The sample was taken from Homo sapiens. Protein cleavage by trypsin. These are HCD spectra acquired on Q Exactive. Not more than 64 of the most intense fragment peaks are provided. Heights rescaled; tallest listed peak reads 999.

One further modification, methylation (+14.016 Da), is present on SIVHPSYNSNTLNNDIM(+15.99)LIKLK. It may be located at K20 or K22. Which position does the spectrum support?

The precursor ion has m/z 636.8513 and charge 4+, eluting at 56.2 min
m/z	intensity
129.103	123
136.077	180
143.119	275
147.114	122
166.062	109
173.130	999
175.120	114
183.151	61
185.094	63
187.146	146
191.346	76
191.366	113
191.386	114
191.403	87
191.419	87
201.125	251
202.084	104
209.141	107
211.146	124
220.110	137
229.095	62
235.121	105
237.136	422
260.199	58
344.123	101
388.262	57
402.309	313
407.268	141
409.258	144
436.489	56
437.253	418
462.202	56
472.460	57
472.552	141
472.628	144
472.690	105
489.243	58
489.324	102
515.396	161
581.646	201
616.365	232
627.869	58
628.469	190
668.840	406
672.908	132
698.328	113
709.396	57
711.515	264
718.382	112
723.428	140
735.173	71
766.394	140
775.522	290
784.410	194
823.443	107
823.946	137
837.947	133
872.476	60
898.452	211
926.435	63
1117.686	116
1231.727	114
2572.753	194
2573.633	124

The modification is placed on K20, which gives SIVHPSYNSNTLNNDIM(+15.99)LIK(+14.02)LK. It is K20, and not K22, that fits y_1+ at 147.114 and y_2+ at 260.199.

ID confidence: 0.90
Ions assigned: a_2+ = 173.13; int. VH = 237.14; b_4+ = 437.25; y_3+ = 402.31; y_6+ = 775.52; y_6-CH4SO+ = 711.52; b_2+ = 201.13; y_10++ = 616.37; b_8+ = 898.45; b_7+ = 784.41; y_5+ = 628.47; imm Y = 136.08; y_4+ = 515.40; a_4+ = 409.26; b_7-H2O+ = 766.39; y_12++ = 723.43; y_11++ = 672.91; y_1-H2O+ = 129.10; y_1+ = 147.11; y_9+ = 1117.69; y_10+ = 1231.73; int. VH-CO = 209.14; int. HP = 235.12; int. NS = 202.08; int. NND = 344.12; int. PS = 185.09; int. NN = 229.10; y_15-NH3++ = 872.48; int. DIM(+15.99)L = 489.24; y_2+ = 260.20; y_6++ = 388.26; int. PSYN = 462.20